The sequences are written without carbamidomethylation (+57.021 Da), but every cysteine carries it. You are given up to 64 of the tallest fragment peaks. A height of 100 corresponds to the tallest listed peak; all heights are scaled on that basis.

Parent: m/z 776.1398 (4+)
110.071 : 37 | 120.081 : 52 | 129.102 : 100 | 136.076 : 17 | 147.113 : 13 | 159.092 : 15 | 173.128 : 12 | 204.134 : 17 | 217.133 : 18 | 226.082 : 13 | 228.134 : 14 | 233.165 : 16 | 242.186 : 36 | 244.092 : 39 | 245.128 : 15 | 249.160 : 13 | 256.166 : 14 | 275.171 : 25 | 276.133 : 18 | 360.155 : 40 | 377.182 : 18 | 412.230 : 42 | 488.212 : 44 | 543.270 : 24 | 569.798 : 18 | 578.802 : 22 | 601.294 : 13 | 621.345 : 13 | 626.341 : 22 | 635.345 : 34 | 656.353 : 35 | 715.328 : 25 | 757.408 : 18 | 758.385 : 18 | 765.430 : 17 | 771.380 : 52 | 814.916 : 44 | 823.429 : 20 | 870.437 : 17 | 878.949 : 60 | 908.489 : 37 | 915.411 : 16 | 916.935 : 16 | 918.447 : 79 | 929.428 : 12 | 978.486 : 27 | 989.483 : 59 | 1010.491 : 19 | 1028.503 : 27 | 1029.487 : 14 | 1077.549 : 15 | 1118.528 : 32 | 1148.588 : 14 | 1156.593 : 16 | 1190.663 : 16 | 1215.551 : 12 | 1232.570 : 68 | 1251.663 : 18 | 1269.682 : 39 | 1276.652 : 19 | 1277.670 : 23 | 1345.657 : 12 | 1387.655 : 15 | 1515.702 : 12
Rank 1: IKVDEFVTHSLPFDQINEAFDLMHAGK [99%]
Modifications: none; Elemental formula: C141H213N35O42S; Theoretical neutral mass: 3100.5328 Da; Intensity explained: 71%; Backbone bonds with an ion: 17 of 26; Organism: Bos taurus; Observed mass: 3100.530 Da
What each peak is:
110.071 : 37 (immonium H) | 120.081 : 52 (immonium F) | 129.102 : 100 (y(1)-H2O) | 136.076 : 17 (unknown) | 147.113 : 13 (y(1)) | 159.092 : 15 (unknown) | 173.128 : 12 (unknown) | 204.134 : 17 (y(2)) | 217.133 : 18 (int PF-CO) | 226.082 : 13 (unknown) | 228.134 : 14 (int IN) | 233.165 : 16 (unknown) | 242.186 : 36 (b(2)) | 244.092 : 39 (int DQ) | 245.128 : 15 (int PF) | 249.160 : 13 (unknown) | 256.166 : 14 (unknown) | 275.171 : 25 (y(3)) | 276.133 : 18 (unknown) | 360.155 : 40 (int PFD) | 377.182 : 18 (unknown) | 412.230 : 42 (y(4)) | 488.212 : 44 (int PFDQ) | 543.270 : 24 (y(5)) | 569.798 : 18 (b(10)-H2O^2) | 578.802 : 22 (b(10)^2) | 601.294 : 13 (int PFDQI) | 621.345 : 13 (unknown) | 626.341 : 22 (b(11)-H2O^2) | 635.345 : 34 (b(11)^2) | 656.353 : 35 (y(6)) | 715.328 : 25 (unknown) | 757.408 : 18 (b(13)^2) | 758.385 : 18 (unknown) | 765.430 : 17 (unknown) | 771.380 : 52 (y(7)) | 814.916 : 44 (b(14)^2) | 823.429 : 20 (unknown) | 870.437 : 17 (b(15)-NH3^2) | 878.949 : 60 (b(15)^2) | 908.489 : 37 (unknown) | 915.411 : 16 (unknown) | 916.935 : 16 (y(16)^2) | 918.447 : 79 (y(8)) | 929.428 : 12 (unknown) | 978.486 : 27 (unknown) | 989.483 : 59 (y(9)) | 1010.491 : 19 (unknown) | 1028.503 : 27 (unknown) | 1029.487 : 14 (unknown) | 1077.549 : 15 (unknown) | 1118.528 : 32 (y(10)) | 1148.588 : 14 (unknown) | 1156.593 : 16 (b(10)) | 1190.663 : 16 (unknown) | 1215.551 : 12 (y(11)-NH3) | 1232.570 : 68 (y(11)) | 1251.663 : 18 (b(11)-H2O) | 1269.682 : 39 (b(11)) | 1276.652 : 19 (unknown) | 1277.670 : 23 (unknown) | 1345.657 : 12 (y(12)) | 1387.655 : 15 (unknown) | 1515.702 : 12 (unknown)

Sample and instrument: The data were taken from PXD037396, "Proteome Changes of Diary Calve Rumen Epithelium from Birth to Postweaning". Organism of origin: Bos taurus. Conditions of this sample: strain: Holstein; material: rumen epithelium. Proteolytic enzyme: trypsin. Fragmentation by HCD; spectra measured on Q Exactive HF.